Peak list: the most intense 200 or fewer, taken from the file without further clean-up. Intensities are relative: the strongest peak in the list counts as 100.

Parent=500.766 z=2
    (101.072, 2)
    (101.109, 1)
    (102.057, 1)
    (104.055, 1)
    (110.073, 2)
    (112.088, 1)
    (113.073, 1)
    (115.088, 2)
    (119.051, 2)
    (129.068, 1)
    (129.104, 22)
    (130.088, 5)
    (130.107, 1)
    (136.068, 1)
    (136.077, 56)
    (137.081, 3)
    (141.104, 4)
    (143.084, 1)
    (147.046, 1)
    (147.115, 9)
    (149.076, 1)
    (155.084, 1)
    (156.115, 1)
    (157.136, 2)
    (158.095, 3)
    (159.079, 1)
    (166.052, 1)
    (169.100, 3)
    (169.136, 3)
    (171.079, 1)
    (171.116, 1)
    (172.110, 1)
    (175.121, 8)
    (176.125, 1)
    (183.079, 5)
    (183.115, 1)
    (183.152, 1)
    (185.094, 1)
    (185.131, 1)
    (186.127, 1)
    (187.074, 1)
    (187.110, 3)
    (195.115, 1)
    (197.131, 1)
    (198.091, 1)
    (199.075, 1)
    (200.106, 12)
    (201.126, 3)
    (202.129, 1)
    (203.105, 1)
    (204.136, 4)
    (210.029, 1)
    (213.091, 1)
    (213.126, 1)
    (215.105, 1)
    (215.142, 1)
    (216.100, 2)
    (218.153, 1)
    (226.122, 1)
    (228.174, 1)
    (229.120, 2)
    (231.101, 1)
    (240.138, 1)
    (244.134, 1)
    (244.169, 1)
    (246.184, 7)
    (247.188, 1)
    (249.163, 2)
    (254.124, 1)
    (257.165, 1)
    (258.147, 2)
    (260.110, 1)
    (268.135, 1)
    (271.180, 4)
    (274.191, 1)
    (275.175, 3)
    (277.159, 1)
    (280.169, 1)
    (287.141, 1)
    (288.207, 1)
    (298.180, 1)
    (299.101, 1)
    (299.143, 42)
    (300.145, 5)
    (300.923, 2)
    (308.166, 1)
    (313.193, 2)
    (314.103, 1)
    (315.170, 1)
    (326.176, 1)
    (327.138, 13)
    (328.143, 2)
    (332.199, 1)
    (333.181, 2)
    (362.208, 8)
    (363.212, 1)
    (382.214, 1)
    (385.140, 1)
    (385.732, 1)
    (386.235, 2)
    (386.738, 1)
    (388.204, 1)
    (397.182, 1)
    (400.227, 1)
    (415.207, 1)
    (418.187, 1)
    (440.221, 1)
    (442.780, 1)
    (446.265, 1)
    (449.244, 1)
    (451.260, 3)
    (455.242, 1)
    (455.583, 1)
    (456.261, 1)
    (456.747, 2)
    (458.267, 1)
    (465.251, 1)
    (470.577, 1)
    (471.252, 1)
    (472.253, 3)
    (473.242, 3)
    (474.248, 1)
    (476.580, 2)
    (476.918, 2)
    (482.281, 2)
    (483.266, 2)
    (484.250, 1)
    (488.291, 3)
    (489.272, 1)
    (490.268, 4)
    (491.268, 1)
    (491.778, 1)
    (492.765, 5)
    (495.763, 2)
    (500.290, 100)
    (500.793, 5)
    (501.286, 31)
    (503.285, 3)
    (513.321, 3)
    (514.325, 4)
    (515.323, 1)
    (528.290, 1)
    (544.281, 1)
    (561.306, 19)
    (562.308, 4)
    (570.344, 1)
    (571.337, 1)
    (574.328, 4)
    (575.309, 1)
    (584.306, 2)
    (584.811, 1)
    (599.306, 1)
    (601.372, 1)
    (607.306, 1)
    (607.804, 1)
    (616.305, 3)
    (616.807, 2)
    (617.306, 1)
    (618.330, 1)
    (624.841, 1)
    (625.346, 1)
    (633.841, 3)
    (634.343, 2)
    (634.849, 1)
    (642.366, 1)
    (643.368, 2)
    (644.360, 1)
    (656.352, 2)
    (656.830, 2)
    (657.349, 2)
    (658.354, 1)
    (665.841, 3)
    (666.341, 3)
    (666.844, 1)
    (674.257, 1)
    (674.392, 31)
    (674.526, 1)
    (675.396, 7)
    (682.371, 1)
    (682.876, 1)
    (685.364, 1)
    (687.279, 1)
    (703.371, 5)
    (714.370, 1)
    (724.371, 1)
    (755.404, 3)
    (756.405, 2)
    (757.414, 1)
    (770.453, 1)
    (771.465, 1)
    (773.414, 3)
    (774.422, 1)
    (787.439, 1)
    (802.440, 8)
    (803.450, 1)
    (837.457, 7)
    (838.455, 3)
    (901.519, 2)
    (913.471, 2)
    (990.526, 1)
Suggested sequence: YYIAQSQK
How sure: 99%
Not ruled out: none found
Modifications: none
Molecular formula: C46H69N11O14
Calculated mass: 999.5025 Da
Explained intensity: 43%
Bond coverage: 7 of 7
Neutral mass: 999.517 Da
Fragment assignments: 147.12 [y1]; 275.18 [y2]; 362.21 [y3]; 490.27 [y4]; 561.31 [y5]; 674.39 [y6]; 837.46 [y7]; 327.14 [b2]; 440.22 [b3]; 129.10 [y1-H2O]; 130.09 [y1-NH3]; 257.17 [y2-H2O]; 258.15 [y2-NH3]; 472.25 [y4-H2O]; 473.24 [y4-NH3]; 544.28 [y5-NH3]; 299.14 [a2]; 157.14 [int IA-CO]; 172.11 [int AQ-CO]; 185.13 [int IA]; 198.09 [int QS-H2O]; 200.11 [int AQ]; 216.10 [int QS]; 249.16 [int YI-CO]; 277.16 [int YI]; 287.14 [int AQS]; 313.19 [int IAQ]; 400.23 [int IAQS]; 101.07 [imm(Q)]; 101.11 [imm(K)]; 136.08 [imm(Y)]; 130.11 [y1-H2O isotope]; 137.08 [imm(Y) isotope]; 300.15 [a2 isotope]; 328.14 [b2 isotope]; 363.21 [y3 isotope]; 474.25 [y4-NH3 isotope]; 491.27 [y4 isotope]; 562.31 [y5 isotope]; 675.40 [y6 isotope]; 838.46 [y7 isotope]

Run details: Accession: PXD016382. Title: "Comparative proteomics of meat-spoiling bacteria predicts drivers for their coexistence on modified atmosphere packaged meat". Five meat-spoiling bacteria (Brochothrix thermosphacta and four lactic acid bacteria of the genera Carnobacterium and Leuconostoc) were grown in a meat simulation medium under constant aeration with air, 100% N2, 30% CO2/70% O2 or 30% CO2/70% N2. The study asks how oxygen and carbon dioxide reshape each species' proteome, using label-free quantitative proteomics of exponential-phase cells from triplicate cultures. Sample conditions: material: bacterial cells; medium: meat simulation medium; time: exponential growth phase. The protein sample was treated with trypsin for digestion. The peptide ions were fragmented by HCD; the mass spectrometer was Q Exactive HF-X.